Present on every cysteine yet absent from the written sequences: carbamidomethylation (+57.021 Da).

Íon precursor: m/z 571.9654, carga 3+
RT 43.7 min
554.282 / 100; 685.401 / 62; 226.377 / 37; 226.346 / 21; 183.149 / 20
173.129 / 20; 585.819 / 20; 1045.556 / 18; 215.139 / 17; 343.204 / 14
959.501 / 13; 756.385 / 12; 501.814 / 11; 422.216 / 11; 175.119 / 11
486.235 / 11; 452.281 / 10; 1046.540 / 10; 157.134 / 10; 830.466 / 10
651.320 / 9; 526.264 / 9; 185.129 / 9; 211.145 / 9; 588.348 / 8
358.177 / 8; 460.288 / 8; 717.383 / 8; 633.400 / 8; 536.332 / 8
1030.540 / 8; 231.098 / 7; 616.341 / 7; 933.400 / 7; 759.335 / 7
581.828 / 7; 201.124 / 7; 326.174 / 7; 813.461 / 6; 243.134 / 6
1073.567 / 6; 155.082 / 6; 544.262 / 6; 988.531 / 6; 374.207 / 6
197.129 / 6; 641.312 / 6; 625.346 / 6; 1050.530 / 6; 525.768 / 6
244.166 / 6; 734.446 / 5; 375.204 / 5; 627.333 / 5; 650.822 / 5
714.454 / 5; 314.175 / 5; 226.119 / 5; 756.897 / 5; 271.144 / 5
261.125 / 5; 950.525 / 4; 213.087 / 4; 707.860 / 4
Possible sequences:
* EITEAPPYQPQVSVR	0.99
Chemical formula: C76H120N20O25
Monoisotopic mass: 1712.8733 Da
Error: +0.6 ppm
Matched intensity: 29%
Bonds covered: 8 of 14
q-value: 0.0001
Order taken from the database: E1-I2, T3-A5, P7-Y8, V12-V14
Fragment matches:
175.119	y1
215.139	a2
243.134	b2
326.174	b3-18
343.204	y6^2
358.177	internal PPY
460.288	y4
486.235	internal PPYQ
544.262	b5
585.819	y10^2
588.348	y5
641.312	b6
685.401	y6
813.461	y7
959.501	y8-17
1073.567	y9

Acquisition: Sample origin: Homo sapiens. Recorded for this sample: strain: MCF7; material: cells; extract: pan-14-3-3 immunoprecipitation. Enzyme: trypsin. Fragmentation: HCD; instrument: Orbitrap Exploris 480.